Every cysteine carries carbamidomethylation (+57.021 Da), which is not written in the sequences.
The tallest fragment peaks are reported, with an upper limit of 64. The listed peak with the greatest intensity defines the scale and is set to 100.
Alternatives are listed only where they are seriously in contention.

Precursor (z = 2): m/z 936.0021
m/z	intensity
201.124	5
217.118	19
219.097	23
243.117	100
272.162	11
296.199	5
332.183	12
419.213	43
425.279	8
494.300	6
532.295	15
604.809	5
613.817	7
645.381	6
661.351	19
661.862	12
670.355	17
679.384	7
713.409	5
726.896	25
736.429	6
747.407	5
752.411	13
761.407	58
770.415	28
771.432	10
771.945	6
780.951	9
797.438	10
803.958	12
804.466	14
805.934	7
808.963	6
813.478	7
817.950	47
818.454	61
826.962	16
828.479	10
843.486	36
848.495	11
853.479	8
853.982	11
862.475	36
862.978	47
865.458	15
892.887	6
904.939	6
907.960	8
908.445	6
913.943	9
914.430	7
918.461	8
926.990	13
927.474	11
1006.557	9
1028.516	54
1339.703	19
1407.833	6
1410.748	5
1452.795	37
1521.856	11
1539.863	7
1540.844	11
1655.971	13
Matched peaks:
y2: 219.097
y3: 332.183
y4: 419.213
y5: 532.295
y6: 645.381
y8: 843.486
y9: 1006.557
b6: 679.384
b7: 865.458
b8: 1028.516
b10^2: 613.817
b11: 1339.703
b11^2: 670.355
b12: 1452.795
b12^2: 726.896
b13^2: 770.415
b14^2: 826.962
b15^2: 862.475
b10-H2O^2: 604.809
b11-H2O^2: 661.351
b13-H2O^2: 761.407
b14-H2O^2: 817.950
b15-H2O^2: 853.479
prec-H2O^2: 926.990
prec-NH3^2: 927.474
IS internal: 201.124
SLA internal: 272.162
PTLI internal: 425.279
b14-H2O^2+i: 818.454
b15-H2O^2+i: 853.982
b15^2+i: 862.978
Candidate: LVHITDWYPTLISLAE
Match probability: 99%
Lower-ranked matches: none
Formula: C89H135N19O25 | Matched intensity: 65% | Cleavages seen: 9 of 15 | Residues whose order the peaks leave open: L1-D6, P9-T10

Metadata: Conditions of this sample: run type: standard. The method of fragmentation was HCD. The sample consists of synthetic peptides.